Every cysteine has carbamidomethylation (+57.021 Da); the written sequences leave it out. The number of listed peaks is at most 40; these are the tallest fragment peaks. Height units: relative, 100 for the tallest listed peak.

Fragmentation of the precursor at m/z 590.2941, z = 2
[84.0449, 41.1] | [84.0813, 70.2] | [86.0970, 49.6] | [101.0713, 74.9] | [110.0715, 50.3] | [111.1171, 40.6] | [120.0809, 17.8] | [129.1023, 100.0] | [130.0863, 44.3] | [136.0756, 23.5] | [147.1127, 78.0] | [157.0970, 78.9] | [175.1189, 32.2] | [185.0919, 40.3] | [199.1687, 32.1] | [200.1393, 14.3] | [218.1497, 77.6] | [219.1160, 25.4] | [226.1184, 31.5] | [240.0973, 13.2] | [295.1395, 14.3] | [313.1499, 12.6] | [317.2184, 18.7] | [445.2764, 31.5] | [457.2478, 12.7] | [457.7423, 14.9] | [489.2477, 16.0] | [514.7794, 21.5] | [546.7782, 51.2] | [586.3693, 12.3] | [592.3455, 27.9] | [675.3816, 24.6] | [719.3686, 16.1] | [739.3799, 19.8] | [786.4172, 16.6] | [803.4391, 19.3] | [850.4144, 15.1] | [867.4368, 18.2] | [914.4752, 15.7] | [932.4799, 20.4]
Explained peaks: 129.10 [y1-H2O] | 157.10 [a2] | 147.11 [y1] | 218.15 [y2] | 101.07 [imm(Q)] | 84.08 [imm(K-NH3)] | 546.78 [y10^2] | 130.09 [y1-NH3] | 84.04 [imm(Q-NH3)] | 185.09 [b2] | 226.12 [internal PQ] | 445.28 [y5] | 592.35 [y6] | 675.38 [y7-CH4SO] | 514.78 [y10-CH4SO^2] | 739.38 [y7] | 803.44 [y8-CH4SO] | 317.22 [y3] | 867.44 [y8] | 120.08 [imm(F)] | 850.41 [y8-NH3] | 295.14 [b3-H2O] | 200.14 [y2-H2O] | 313.15 [b3]
Best candidate: SPQQM[Oxidation]FGAVAK
Certainty: 99%
Other candidates: none close
PTMs: oxidation on M5
Molecular formula: C51H82N14O16S
Error: -1.5 ppm
Measured neutral mass: 1178.574 Da
Residues whose order the peaks leave open: G7-A8

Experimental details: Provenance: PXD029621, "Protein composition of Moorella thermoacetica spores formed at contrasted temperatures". Source species: Moorella thermoacetica ATCC 39073. Spores lysed by bead beating, proteins given a short SDS-PAGE migration and in-gel trypsin digestion; nanoLC C18 75-min gradient on a Q Exactive Plus, data-dependent HCD, label-free spectral counting. Conditions of this sample: strain: ATCC 39073; material: spores; treatment: sporulation at 55 °C; medium: meat liver agar; extract: total spore protein extract. Enzyme: trypsin. How were the spectra acquired? On Exactive Plus, using HCD.